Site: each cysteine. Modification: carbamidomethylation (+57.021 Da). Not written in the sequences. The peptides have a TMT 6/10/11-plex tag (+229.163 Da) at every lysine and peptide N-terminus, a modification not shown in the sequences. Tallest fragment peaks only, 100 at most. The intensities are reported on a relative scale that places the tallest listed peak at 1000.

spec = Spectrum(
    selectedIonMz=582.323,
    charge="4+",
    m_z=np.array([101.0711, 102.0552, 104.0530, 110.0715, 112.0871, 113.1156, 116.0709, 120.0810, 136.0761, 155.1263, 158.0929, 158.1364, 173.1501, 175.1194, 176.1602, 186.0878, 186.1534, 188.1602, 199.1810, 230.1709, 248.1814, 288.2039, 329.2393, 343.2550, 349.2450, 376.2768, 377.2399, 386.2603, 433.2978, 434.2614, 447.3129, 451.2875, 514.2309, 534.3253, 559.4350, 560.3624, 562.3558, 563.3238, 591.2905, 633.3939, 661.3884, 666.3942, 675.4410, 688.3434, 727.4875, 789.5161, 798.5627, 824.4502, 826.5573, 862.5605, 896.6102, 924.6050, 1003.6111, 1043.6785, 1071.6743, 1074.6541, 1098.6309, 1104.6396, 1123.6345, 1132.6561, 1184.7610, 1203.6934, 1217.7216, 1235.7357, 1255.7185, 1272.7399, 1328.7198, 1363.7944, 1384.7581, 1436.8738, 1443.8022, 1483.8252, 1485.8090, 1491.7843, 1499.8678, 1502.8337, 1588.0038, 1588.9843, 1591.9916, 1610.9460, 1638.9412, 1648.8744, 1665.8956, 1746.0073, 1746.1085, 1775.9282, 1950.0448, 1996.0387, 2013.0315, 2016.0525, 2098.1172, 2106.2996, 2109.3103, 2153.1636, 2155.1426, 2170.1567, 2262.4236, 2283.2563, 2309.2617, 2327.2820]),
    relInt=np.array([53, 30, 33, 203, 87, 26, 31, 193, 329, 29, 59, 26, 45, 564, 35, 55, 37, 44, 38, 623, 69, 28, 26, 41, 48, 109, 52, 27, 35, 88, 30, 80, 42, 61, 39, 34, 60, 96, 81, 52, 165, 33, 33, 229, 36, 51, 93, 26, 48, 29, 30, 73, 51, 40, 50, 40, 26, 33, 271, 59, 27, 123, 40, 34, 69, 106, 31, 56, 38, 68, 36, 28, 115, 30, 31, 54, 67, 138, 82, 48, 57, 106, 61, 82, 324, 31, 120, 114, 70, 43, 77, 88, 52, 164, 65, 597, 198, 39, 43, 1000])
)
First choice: FGQVYTEAKRPPGFDR
Chance of being right: 0.99
Not ruled out: none
Mods: only the fixed ones
Explained intensity: 37%
Cleavages seen: 8 of 15
Measured neutral mass: 2325.263 Da
Assigned peaks: 101.0711 Imm-Q; 102.0552 Imm-E; 112.0871 Imm-R-NH3; 120.0810 Imm-F; 136.0761 Imm-Y; 158.0929 y_1-NH3; 175.1194 y_1; 230.1709 tag ion; 349.2450 a_1; 377.2399 b_1; 434.2614 b_2; 514.2309 int PPGFD; 534.3253 a_3; 591.2905 y_5; 633.3939 a_4; 661.3884 b_4; 688.3434 y_6; 824.4502 b_5; 1255.7185 y_9-NH3; 1272.7399 y_9; 1384.7581 y_10-NH3; 1485.8090 y_11-NH3; 1502.8337 y_11; 1610.9460 a_10; 1638.9412 b_10; 1648.8744 y_12-NH3; 1665.8956 y_12; 1950.0448 y_15

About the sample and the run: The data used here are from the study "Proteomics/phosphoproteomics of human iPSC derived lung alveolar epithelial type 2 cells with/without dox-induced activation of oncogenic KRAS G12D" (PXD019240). Sampled organism(s): Homo sapiens. Sample details: strain: iPSC line with NKX2-1 GFP and SFTPC tdTomato reporters; material: iPSC-derived alveolar epithelial type 2 cells; genotype: doxycycline-inducible KRAS G12D in AAVS1; extract: whole proteome; tmt mix: doxycycline vs vehicle. The digest was prepared with trypsin. Source instrument: Q Exactive HF-X. Charge deconvolution was applied to those fragments whose charge was readable.